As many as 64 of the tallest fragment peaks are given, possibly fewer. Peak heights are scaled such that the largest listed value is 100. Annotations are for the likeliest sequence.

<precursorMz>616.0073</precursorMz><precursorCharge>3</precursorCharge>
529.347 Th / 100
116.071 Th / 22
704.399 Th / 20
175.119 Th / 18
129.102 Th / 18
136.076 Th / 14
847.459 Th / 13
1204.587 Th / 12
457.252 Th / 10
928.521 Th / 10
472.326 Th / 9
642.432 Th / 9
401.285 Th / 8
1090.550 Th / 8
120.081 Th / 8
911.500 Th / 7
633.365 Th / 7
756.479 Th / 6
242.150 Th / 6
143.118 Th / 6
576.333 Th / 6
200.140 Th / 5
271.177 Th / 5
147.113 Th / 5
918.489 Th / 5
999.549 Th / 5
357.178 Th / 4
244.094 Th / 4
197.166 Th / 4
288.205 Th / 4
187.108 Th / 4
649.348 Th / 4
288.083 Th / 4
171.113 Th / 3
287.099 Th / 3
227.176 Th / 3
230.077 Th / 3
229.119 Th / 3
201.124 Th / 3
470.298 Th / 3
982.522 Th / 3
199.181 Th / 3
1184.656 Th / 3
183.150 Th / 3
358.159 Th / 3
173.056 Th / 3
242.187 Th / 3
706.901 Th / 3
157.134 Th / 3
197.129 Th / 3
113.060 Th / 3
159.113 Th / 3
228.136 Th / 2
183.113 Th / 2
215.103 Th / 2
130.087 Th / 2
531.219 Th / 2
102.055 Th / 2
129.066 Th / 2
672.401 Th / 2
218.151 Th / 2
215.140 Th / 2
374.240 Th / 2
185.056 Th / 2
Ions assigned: 129.066 is internal-AG | 136.076 is imm. Y | 143.118 is internal-IG-CO | 171.113 is internal-IG | 173.056 is internal-GD | 175.119 is y1 | 187.108 is internal-AE[Methyl]-CO | 199.181 is internal-LL-CO | 200.140 is internal-NI-CO | 201.124 is internal-LD-CO | 215.103 is internal-AE[Methyl] | 227.176 is internal-LL | 228.136 is internal-NI | 229.119 is internal-LD | 230.077 is internal-DN | 242.150 is internal-IGA | 242.187 is b2 | 244.094 is internal-AGD | 271.177 is y2-NH3 | 287.099 is internal-GDN | 288.205 is y2 | 401.285 is y3 | 470.298 is b4 | 472.326 is y4 | 529.347 is y5 | 633.365 is b5 | 642.432 is y6 | 704.399 is b6 | 756.479 is y7 | 847.459 is b7 | 911.500 is y9-NH3 | 918.489 is b8 | 928.521 is y9 | 1090.550 is b10 | 1204.587 is b11
Putative peptide: KLLDYAE[Methyl]AGDNIGALLR
Est. probability: 90%
Mods: methylation on E7 | Molecular formula: C82H136N22O26 | Calculated monoisotopic mass: 1844.9996 Da | Mass error: +0.2 ppm | Explained intensity: 70% | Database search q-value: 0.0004 | Protein: Elongation factor Tu (tuf, P33166) | Neutral mass: 1845.000 Da | Order not fixed by the main ion series: K1-L2, L3-D4, G9-D10

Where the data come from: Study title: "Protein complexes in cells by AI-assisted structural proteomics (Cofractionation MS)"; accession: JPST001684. The sample material stems from Bacillus subtilis subsp. subtilis str. 168. The peptides result from digestion with trypsin. The mass spectrometer used for acquisition was Q Exactive.